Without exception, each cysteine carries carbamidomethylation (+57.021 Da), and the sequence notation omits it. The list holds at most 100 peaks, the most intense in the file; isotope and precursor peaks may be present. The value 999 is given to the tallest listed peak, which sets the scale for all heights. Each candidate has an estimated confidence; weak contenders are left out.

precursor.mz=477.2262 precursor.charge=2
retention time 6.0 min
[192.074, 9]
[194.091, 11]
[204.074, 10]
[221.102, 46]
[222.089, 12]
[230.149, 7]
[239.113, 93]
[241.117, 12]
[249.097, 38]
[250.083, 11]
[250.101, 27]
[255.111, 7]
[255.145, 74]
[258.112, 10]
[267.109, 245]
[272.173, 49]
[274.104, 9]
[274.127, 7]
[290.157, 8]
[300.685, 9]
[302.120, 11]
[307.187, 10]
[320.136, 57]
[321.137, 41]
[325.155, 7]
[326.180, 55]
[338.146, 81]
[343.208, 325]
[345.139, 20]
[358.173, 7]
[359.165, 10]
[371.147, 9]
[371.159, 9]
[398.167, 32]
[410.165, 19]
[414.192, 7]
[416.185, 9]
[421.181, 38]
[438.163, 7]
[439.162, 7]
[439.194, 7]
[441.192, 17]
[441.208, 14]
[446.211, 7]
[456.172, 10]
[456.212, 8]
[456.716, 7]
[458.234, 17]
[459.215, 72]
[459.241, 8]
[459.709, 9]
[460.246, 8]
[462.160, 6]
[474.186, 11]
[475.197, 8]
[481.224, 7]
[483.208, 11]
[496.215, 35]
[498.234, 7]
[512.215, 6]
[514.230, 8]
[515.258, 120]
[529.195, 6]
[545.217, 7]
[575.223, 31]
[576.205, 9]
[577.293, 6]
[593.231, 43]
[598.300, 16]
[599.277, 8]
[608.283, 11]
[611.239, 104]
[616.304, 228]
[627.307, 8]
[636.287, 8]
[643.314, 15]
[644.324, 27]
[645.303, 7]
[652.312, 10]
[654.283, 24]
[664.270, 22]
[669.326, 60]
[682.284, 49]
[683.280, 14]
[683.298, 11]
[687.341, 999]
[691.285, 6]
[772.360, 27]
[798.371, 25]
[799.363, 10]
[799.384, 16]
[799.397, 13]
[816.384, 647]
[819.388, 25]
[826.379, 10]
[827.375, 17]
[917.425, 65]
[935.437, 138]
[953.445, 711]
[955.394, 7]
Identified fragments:
y(2) 272.17
y(3) 343.21
y(4) 458.23
y(5) 515.26
y(6) 616.30
y(7) 687.34
y(8) 816.38
b(2) 267.11
b(3) 338.15
b(4) 439.19
b(5) 496.22
b(6) 611.24
b(7) 682.28
y(2)-NH3 255.15
y(3)-NH3 326.18
y(4)-NH3 441.21
y(5)-NH3 498.23
y(6)-H2O 598.30
y(6)-NH3 599.28
y(7)-H2O 669.33
y(8)-H2O 798.37
y(8)-NH3 799.36
b(2)-H2O 249.10
b(3)-H2O 320.14
b(4)-H2O 421.18
b(6)-H2O 593.23
b(7)-H2O 664.27
a(2) 239.11
a(7) 654.28
precursor 953.45
int. TGD 274.10
int. ATGD 345.14
y(4) isotope 459.24
Proposed peptide: HEATGDAPR 99%
Formula: C38H60N14O15 | Theoretical neutral mass: 952.4363 Da | Share of listed intensity explained: 80% | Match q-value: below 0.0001 | Precursor neutral mass: 952.438 Da

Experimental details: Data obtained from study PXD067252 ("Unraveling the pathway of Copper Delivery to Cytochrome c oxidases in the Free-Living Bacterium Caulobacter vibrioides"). Sample from Caulobacter vibrioides NA1000. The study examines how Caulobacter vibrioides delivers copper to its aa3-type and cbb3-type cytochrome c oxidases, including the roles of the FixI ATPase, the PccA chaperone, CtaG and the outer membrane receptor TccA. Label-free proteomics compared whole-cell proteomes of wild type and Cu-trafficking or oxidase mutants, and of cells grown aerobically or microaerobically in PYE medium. The sample: strain: NA1000; material: whole cells. Peptides were generated by digestion with trypsin. Spectrometer: timsTOF Pro.